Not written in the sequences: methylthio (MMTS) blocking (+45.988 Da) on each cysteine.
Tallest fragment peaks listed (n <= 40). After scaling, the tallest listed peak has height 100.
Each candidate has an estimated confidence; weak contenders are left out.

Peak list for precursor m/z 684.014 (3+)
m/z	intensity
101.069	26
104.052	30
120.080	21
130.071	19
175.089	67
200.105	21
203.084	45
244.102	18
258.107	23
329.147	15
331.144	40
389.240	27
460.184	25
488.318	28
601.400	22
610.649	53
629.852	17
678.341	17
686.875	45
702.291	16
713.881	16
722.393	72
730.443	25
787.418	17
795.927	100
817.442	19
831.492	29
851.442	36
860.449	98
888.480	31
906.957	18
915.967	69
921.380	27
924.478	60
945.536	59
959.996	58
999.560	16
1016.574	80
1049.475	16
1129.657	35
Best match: MAQEFANQ[Deamidated]LANTEIVNKK, 0.70; or MAQEFAN[Deamidated]QLANTEIVNKK, 0.30
Protein: Uncharacterized protein (PSON_ATCC_30995.1.T0880154, A0A8S1PVU4)
Peak annotations for the first candidate:
| m/z | ion |
|---|---|
| 101.069 | Imm-Q |
| 104.052 | Imm-M |
| 120.080 | Imm-F |
| 175.089 | a2 |
| 200.105 | internal AQ |
| 203.084 | b2 |
| 258.107 | internal QE |
| 329.147 | internal AQE |
| 331.144 | b3 |
| 460.184 | b4 |
| 488.318 | y4 |
| 601.400 | y5 |
| 629.852 | y11^2 |
| 678.341 | precursor-NH3^3 |
| 686.875 | y12^2 |
| 713.881 | y13-NH3^2 |
| 722.393 | y13^2 |
| 730.443 | y6 |
| 787.418 | y14-NH3^2 |
| 795.927 | y14^2 |
| 831.492 | y7 |
| 851.442 | y15-H2O^2 |
| 860.449 | y15^2 |
| 915.967 | y16-NH3^2 |
| 921.380 | b8 |
| 924.478 | y16^2 |
| 945.536 | y8 |
| 959.996 | y17^2 |
| 1016.574 | y9 |
| 1129.657 | y10 |

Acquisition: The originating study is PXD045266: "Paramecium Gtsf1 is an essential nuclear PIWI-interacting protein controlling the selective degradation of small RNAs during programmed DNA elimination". Species: Paramecium triaurelia. Conditions of this sample: strain: 51; material: whole cells; time: about 1.5 h before onset of autogamy; extract: anti-FLAG immunoprecipitation. Proteins were digested with trypsin. Note that the instrument was LTQ Orbitrap Elite.